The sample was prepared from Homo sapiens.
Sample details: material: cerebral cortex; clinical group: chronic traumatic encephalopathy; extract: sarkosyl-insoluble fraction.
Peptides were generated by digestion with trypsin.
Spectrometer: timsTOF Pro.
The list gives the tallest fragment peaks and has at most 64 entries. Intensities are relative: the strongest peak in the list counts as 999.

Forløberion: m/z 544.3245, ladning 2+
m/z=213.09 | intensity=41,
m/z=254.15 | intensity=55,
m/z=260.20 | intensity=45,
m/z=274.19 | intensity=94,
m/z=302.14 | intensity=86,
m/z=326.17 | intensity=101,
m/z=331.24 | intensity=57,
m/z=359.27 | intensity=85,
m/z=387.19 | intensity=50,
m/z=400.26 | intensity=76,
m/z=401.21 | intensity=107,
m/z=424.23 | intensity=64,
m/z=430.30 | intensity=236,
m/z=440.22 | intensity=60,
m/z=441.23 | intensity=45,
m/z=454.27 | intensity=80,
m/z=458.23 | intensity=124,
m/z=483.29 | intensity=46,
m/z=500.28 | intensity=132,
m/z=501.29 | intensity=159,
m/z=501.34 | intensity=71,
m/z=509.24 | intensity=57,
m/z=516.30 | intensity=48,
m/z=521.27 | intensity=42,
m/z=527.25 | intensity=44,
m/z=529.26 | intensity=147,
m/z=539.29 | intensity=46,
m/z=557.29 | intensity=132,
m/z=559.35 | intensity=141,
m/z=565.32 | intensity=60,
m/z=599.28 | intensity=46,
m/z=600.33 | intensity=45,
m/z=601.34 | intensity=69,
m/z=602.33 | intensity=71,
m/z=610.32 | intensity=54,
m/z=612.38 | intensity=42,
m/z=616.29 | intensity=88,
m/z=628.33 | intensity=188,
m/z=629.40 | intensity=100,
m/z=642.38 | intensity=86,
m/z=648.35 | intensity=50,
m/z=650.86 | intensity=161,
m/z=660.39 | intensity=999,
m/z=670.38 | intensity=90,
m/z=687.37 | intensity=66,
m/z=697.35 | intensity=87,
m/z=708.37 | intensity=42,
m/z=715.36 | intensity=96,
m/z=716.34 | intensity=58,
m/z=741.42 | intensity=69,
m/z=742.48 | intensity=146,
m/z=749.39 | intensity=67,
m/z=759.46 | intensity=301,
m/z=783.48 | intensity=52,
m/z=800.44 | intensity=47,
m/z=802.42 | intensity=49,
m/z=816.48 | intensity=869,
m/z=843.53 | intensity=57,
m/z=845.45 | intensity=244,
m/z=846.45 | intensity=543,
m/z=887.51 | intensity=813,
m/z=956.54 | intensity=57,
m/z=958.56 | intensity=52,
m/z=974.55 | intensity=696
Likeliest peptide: LSAGVTEAVLK
Estimated confidence: 99%
Chemical formula: C48H86N12O16; Calculated mass: 1086.6285 Da; Precursor mass error: +5.5 ppm; Matched intensity: 50%; Backbone bonds with an ion: 9 of 10; Source protein: Rap1 GTPase-GDP dissociation stimulator 1 (RAP1GDS1, P52306); Position in protein: 399-409; Cleavage: one end was not made by the enzyme
Annotation: [(660.39, "y6"), (816.48, "y8"), (887.51, "y9"), (974.55, "y10"), (759.46, "y7"), (430.30, "y4"), (559.35, "y5"), (302.14, "internal-TEA"), (642.38, "y6-H2O"), (359.27, "y3"), (956.54, "y10-H2O"), (254.15, "b3-H2O"), (387.19, "internal-GVTE"), (260.20, "y2")]